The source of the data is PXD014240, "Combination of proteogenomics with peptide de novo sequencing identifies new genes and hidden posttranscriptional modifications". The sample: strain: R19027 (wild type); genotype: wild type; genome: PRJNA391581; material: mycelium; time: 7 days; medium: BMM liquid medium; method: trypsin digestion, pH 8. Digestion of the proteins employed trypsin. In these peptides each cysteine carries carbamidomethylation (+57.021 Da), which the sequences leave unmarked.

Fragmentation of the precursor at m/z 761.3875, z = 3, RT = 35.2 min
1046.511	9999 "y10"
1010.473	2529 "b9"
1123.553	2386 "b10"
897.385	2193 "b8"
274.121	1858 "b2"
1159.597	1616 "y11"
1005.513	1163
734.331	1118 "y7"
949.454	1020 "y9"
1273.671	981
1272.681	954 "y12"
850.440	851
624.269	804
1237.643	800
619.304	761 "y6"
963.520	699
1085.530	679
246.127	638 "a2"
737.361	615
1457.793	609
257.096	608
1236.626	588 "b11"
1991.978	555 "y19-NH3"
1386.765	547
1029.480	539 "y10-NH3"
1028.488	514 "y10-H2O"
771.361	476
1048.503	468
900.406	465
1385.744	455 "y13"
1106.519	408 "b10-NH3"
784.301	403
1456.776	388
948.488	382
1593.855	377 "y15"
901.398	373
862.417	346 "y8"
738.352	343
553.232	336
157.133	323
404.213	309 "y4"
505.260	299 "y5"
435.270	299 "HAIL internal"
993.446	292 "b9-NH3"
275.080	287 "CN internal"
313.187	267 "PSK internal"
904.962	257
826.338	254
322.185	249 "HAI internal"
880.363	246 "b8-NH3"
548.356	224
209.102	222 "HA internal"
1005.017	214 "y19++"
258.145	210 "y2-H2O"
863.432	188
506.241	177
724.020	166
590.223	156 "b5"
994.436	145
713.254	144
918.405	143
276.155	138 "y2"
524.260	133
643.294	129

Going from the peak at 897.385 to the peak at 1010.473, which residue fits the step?
Between the peaks lies a gap of 113.088, matching leucine or isoleucine (L/I), for which the residue mass is 113.084.

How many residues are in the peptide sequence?
21 residues long.

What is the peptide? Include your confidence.
LCNSDVHAILLPSKDNTGAEK, 99%

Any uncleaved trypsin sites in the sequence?
1, C-terminal to K14.

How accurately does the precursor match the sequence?
The mass error is +1.5 ppm, as the calculated m/z is 761.3864.

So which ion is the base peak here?
The annotation at m/z 1046.511 is y10, which stands for the last 10 residues (PSKDNTGAEK), charge 1+.